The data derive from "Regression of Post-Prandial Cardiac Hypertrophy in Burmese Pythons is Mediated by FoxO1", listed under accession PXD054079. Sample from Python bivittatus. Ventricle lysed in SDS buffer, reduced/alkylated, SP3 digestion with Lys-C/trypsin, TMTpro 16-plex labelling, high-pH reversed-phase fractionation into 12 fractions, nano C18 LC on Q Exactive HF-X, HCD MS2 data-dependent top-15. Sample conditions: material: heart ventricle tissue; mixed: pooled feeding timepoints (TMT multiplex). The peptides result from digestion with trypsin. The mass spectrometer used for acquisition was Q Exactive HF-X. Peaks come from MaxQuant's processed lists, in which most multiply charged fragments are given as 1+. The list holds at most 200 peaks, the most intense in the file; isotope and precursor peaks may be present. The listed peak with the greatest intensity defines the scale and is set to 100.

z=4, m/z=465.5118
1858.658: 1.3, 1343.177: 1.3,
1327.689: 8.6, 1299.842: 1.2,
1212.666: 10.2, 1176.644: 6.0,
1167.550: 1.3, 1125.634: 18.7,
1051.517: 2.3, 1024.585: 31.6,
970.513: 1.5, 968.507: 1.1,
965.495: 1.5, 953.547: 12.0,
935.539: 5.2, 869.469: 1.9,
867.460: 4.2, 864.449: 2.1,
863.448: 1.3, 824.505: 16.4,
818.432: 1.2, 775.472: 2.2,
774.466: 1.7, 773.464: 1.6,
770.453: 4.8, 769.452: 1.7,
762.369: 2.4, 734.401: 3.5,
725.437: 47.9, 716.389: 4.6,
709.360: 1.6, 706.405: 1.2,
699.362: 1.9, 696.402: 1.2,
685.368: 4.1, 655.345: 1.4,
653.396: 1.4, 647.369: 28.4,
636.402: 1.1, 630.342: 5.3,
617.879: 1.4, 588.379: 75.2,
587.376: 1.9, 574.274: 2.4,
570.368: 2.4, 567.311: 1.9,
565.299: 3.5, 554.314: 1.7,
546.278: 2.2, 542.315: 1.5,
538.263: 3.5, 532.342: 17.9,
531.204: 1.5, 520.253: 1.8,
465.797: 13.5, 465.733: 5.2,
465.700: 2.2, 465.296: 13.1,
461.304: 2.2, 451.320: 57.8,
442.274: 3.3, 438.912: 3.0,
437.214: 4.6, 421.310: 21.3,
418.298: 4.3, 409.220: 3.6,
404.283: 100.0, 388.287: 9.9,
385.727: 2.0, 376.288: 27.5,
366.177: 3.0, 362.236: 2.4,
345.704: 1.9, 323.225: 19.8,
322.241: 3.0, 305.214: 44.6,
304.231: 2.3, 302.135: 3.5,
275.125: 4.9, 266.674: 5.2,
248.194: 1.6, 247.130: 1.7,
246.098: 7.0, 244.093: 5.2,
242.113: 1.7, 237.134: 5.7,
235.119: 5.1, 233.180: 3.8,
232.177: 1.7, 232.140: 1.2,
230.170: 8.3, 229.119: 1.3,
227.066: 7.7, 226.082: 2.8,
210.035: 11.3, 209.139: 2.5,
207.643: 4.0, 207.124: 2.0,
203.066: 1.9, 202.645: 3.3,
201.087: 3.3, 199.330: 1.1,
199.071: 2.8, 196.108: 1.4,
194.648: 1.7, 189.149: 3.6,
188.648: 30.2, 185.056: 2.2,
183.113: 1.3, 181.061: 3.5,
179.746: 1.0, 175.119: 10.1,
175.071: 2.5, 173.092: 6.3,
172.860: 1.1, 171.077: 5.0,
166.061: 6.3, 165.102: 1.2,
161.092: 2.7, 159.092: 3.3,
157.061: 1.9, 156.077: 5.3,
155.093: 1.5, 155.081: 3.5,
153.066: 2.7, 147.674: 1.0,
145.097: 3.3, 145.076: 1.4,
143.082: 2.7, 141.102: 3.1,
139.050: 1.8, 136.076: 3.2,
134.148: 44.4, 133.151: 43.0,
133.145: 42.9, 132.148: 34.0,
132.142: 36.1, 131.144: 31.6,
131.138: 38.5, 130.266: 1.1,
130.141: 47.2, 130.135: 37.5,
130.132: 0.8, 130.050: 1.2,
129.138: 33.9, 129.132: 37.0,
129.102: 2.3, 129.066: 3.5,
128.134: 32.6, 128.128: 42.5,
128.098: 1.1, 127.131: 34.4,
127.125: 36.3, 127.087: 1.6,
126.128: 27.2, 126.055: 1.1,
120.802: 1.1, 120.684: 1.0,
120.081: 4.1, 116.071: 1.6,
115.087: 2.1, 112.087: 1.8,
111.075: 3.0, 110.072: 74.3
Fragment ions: Imm-H = 110.072; Imm-H iso1 = 111.075; tag reporter = 126.128; tag reporter = 127.125; tag reporter = 127.131; tag reporter = 128.128; tag reporter = 128.134; tag reporter = 129.132; tag reporter = 129.138; tag reporter = 130.132; tag reporter = 130.135; tag reporter = 130.141; tag reporter = 131.138; tag reporter = 131.144; tag reporter = 132.142; tag reporter = 132.148; tag reporter = 133.145; tag reporter = 133.151; tag reporter = 134.148; TA-CO internal = 145.097; TA-H2O internal = 155.081; TA internal = 173.092; DS-CO internal = 175.071; DS-H2O internal = 185.056; AE internal = 201.087; DS internal = 203.066; VH-CO internal = 209.139; EV internal = 229.119; VH internal = 237.134; QD internal = 244.093; HH-CO internal = 247.130; HH internal = 275.125; TAE internal = 302.135; cleaved tag = 305.214; EVH internal = 366.177; a1 = 376.288; b1 = 404.283; AEVH internal = 437.214; y1 = 451.320; b2 = 532.342; y7-H2O(2+) = 554.314; y2-H2O = 570.368; y2 = 588.379; b3-NH3 = 630.342; b3 = 647.369; y9-H2O(2+) = 655.345; a4 = 706.405; b4-H2O = 716.389; y3 = 725.437; b4 = 734.401; y4 = 824.505; y5-H2O = 935.539; y5 = 953.547; y6 = 1024.585; y7 = 1125.634; y8 = 1212.666; y9 = 1327.689
Top candidate: (+304.21)-VQDSTAEVHHK(+304.21)
Estimated confidence: 0.99
Close rivals: n/a
Modifications: a TMTpro tag on the N-terminus and a TMTpro tag on K11
Elemental formula: C68[13C]14H133N19[15N]4O25
Matched intensity: 77%
Protein match: Centrosomal protein of 170 kDa (CEP170, A0A9F5MZY3)
Species: Python bivittatus
Precursor neutral mass: 1858.018 Da
Order taken from the database: none